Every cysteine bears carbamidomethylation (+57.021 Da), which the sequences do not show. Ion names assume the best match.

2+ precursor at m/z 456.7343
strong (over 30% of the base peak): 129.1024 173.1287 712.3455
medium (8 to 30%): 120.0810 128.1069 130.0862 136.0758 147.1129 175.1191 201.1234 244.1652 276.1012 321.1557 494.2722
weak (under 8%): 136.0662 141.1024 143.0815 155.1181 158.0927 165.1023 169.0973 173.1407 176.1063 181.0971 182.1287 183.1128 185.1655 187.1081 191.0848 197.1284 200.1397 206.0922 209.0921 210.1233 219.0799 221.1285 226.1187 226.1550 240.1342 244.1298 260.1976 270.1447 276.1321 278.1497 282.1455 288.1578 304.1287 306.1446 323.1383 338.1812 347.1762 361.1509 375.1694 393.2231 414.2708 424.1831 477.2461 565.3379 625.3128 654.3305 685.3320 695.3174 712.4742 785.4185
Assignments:
a2	173.1287
y6	712.3455
Y immonium	136.0758
y1	175.1191
y2-NH3	321.1557
y4	494.2722
b2	201.1234
internal-SMG	276.1012
internal-SM	219.0799
y5	625.3128
y1-NH3	158.0927
internal-SM-CO	191.0848
b2-H2O	183.1128
internal-VSMG	375.1694
y2	338.1812
internal-VS-H2O	169.0973
b3-H2O	270.1447
y4-NH3	477.2461
b3	288.1578
internal-VS	187.1081
y6-NH3	695.3174
Candidate peptides:
* TVSMGVYR - near certain, 98%
Calculated monoisotopic mass: 911.4535 Da | Error: +0.6 ppm | Source protein: Phenylalanine--tRNA ligase beta subunit (pheT, Q73LD8) | Location: 159-166 | Taxon: Treponema denticola | Precursor neutral mass: 911.454 Da

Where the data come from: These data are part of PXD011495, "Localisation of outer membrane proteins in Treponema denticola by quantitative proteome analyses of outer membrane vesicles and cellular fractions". Source organism: Treponema denticola ATCC 35405. Experimental condition: strain: ATCC 35405. Digested with trypsin. Precursors were fragmented using HCD; instrument: Q Exactive.